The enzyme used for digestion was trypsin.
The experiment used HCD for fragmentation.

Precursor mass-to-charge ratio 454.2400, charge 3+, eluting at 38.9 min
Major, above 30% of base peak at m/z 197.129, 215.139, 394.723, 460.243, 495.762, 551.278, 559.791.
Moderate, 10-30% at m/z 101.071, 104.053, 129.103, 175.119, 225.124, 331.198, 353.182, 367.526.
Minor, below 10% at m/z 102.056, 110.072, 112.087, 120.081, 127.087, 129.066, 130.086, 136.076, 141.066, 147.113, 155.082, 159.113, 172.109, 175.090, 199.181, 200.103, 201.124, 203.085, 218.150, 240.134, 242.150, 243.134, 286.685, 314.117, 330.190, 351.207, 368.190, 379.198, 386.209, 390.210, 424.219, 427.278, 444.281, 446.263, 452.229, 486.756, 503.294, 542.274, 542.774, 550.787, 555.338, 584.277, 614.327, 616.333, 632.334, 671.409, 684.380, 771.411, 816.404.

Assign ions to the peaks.
175.119 = y1 +R; 286.685 = y4 2+ +QLR; 351.207 = y5 2+ +E; 394.723 = y6 2+ +S; 460.243 = y7 2+ +M; 495.762 = y8 2+ +A; 559.791 = y9 2+ +Q; 616.333 = y10 2+ +L; 243.134 = b2 +EL; 427.278 = y3-NH3; 555.338 = y4-NH3; 684.380 = y5-NH3; 771.411 = y6-NH3; 386.209 = y6-NH3 2+; 486.756 = y8-H2O 2+; 550.787 = y9-H2O 2+; 551.278 = y9-NH3 2+; 225.124 = b2-H2O; 353.182 = b3-H2O; 424.219 = b4-H2O; 102.056 = a1; 215.139 = a2; 172.109 = int. QA-CO; 175.090 = int. AM-CO; 200.103 = int. QA; 203.085 = int. AM; 242.150 = int. LQ; 101.071 = Q immonium; 104.053 = M immonium; 112.087 = R-NH3 immonium

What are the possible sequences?
ELQAMSEQLRR (prob. 99%)

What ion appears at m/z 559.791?
The m/z 559.791 peak is y9 2+, meaning the last 9 residues (QAMSEQLRR), charge 2+.

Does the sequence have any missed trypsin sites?
After R10; 1 in total.

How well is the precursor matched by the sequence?
The calculated m/z is 454.2382, so the error is +3.9 ppm.